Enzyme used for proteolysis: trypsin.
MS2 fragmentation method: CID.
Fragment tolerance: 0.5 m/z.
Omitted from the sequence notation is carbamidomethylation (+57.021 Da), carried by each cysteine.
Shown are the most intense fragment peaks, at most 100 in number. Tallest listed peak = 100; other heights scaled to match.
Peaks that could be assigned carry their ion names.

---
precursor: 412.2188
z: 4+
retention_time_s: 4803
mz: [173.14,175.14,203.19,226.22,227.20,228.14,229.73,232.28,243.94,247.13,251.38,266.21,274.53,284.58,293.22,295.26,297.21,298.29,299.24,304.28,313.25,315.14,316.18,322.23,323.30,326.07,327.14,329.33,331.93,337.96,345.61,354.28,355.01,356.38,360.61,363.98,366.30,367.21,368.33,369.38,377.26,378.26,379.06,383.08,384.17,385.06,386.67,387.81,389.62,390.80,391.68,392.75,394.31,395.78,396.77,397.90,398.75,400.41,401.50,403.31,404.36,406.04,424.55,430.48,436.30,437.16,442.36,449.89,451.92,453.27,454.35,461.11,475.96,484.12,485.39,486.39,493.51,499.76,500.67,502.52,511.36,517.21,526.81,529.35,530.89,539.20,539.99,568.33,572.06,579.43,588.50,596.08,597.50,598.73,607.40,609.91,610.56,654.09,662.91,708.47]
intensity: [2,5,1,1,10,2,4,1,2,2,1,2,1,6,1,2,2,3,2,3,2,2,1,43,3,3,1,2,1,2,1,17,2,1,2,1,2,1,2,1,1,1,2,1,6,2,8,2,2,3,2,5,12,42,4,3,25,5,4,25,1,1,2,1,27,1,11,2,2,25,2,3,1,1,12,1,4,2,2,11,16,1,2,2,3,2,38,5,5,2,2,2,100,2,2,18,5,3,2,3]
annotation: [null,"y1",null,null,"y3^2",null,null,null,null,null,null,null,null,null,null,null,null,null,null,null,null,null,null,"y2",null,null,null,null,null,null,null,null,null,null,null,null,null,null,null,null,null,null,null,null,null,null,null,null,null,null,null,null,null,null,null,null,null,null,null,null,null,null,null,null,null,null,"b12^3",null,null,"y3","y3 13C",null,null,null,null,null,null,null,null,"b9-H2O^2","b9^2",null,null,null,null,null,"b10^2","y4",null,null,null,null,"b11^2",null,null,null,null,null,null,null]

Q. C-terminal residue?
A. Arginine, symbol R.

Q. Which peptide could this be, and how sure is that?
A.
  KFPIPHISTGDMFR	very high

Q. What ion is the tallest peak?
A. It is b11^2 at m/z 597.50: the first 11 residues (KFPIPHISTGD), charge 2+.

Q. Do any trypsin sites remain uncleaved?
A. The number of missed sites is 1: after K1.

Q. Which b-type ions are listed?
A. b9, b10, b11 and b12.

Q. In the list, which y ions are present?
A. y1, y2, y3 and y4.